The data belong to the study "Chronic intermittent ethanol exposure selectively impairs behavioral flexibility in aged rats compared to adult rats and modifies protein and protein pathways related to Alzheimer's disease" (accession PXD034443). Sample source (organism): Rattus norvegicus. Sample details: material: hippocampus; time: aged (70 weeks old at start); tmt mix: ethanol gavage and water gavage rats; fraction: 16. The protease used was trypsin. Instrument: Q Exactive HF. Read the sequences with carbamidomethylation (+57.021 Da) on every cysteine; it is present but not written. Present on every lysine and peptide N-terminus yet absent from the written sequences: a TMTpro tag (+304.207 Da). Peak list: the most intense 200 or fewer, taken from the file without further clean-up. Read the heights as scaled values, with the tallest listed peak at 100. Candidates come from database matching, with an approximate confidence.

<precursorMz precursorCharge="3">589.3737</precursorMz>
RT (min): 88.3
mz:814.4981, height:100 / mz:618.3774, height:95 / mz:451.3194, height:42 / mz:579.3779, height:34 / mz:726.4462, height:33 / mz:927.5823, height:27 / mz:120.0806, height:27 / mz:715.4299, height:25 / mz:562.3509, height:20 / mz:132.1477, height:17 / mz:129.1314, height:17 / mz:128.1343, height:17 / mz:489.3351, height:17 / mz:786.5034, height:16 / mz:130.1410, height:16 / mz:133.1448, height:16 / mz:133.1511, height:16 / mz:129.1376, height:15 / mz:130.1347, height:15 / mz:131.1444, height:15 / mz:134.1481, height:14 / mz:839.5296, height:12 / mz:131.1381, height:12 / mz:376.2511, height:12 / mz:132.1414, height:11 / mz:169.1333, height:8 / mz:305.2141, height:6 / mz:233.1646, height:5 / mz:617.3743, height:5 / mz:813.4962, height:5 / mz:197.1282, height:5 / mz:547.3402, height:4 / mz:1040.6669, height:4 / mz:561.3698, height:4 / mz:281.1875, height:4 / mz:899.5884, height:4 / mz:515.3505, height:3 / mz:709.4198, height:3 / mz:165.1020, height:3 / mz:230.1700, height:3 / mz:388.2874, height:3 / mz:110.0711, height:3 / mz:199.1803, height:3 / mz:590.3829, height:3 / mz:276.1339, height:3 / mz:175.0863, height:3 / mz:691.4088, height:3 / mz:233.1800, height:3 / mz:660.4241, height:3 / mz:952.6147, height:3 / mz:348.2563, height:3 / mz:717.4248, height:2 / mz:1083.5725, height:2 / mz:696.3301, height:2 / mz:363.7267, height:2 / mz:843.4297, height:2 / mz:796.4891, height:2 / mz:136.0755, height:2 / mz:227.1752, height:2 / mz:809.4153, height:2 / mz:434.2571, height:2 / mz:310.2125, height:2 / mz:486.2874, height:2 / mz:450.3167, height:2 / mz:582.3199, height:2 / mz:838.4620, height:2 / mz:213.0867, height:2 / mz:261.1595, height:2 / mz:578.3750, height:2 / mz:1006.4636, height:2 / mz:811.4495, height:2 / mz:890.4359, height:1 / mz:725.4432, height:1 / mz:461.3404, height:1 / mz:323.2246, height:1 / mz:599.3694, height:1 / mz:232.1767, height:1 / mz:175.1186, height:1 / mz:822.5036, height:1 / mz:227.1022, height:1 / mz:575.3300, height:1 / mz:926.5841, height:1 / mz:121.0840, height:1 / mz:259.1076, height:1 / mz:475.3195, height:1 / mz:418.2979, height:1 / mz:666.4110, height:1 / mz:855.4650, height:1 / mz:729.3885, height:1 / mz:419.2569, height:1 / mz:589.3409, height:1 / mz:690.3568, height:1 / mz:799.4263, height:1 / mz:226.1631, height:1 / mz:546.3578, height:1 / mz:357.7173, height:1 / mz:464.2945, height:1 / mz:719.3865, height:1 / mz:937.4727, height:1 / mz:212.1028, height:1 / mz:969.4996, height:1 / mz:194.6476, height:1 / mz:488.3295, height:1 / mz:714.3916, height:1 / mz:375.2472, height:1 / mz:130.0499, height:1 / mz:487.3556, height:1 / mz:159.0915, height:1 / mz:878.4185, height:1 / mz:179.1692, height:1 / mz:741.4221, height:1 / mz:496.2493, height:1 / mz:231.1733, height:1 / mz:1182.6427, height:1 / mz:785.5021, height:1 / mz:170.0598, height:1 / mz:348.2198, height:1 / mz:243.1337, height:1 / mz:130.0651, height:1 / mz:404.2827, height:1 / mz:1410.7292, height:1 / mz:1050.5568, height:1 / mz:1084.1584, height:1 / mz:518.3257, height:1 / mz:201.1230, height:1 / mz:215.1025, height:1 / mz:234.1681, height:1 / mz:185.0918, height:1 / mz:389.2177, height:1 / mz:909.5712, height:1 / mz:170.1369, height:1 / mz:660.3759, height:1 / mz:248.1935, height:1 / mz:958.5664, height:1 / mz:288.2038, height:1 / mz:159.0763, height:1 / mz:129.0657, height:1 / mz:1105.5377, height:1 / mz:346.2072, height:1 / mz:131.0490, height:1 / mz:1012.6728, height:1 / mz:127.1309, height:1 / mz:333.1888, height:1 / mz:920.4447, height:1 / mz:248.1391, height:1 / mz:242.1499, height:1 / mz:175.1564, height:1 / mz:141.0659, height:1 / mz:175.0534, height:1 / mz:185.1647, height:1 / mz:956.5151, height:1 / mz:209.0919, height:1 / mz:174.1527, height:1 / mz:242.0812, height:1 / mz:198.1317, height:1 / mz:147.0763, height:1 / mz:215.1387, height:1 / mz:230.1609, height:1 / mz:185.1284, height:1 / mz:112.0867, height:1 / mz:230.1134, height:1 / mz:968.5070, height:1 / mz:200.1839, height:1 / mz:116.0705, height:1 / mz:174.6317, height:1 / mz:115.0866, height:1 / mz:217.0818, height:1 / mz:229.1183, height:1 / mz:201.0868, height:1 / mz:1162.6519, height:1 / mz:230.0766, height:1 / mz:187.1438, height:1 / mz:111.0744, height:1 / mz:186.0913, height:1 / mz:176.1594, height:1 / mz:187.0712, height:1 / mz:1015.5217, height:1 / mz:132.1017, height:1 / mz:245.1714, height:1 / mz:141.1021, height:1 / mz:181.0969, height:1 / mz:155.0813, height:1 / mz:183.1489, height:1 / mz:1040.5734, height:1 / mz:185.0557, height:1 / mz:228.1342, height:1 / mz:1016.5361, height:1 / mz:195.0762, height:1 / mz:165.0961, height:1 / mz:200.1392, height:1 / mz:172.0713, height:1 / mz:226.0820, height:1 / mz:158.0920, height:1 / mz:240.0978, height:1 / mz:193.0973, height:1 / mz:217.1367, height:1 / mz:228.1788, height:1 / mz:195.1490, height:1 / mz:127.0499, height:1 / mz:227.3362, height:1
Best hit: AIEPVILFQK
Estimated confidence: firm, 99%
Mods: only the fixed ones
Chemical formula: C72[13C]14H142N14[15N]4O20
Theoretical neutral mass: 1765.0999 Da
Intensity explained: 84%
Bond coverage: 9 of 9
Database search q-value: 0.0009
From protein: Microtubule-associated protein 1B (Map1b, P15205)
Precursor neutral mass: 1765.099 Da
What each peak is:
m/z 451.3194: y1
m/z 226.1631: y1++
m/z 579.3779: y2
m/z 726.4462: y3
m/z 363.7267: y3++
m/z 839.5296: y4
m/z 952.6147: y5
m/z 464.2945: y9+++
m/z 376.2511: b1
m/z 489.3351: b2
m/z 618.3774: b3
m/z 715.4299: b4
m/z 814.4981: b5
m/z 927.5823: b6
m/z 1040.6669: b7
m/z 561.3698: y2-H2O
m/z 562.3509: y2-NH3
m/z 709.4198: y3-NH3
m/z 822.5036: y4-NH3
m/z 796.4891: b5-H2O
m/z 909.5712: b6-H2O
m/z 348.2563: a1
m/z 461.3404: a2
m/z 786.5034: a5
m/z 899.5884: a6
m/z 1012.6728: a7
m/z 169.1333: internal PV-CO
m/z 197.1282: internal PV
m/z 199.1803: internal IL-CO
m/z 209.0919: internal EP-H2O
m/z 215.1387: internal IE-CO
m/z 227.1022: internal EP
m/z 227.1752: internal IL
m/z 233.1646: internal LF-CO
m/z 243.1337: internal IE
m/z 248.1391: internal FQ-CO
m/z 261.1595: internal LF
m/z 276.1339: internal FQ
m/z 310.2125: internal PVI
m/z 389.2177: internal LFQ
m/z 120.0806: immonium F
m/z 305.2141: whole tag
m/z 127.1309: reporter ion
m/z 128.1343: reporter ion
m/z 129.1314: reporter ion
m/z 129.1376: reporter ion
m/z 130.1347: reporter ion
m/z 130.1410: reporter ion
m/z 131.1381: reporter ion
m/z 131.1444: reporter ion
m/z 132.1414: reporter ion
m/z 132.1477: reporter ion
m/z 133.1448: reporter ion
m/z 133.1511: reporter ion
m/z 134.1481: reporter ion
m/z 121.0840: immonium F 13C
m/z 170.1369: internal PV-CO 13C
m/z 198.1317: internal PV 13C
m/z 200.1839: internal IL-CO 13C
m/z 228.1788: internal IL 13C
m/z 234.1681: internal LF-CO 13C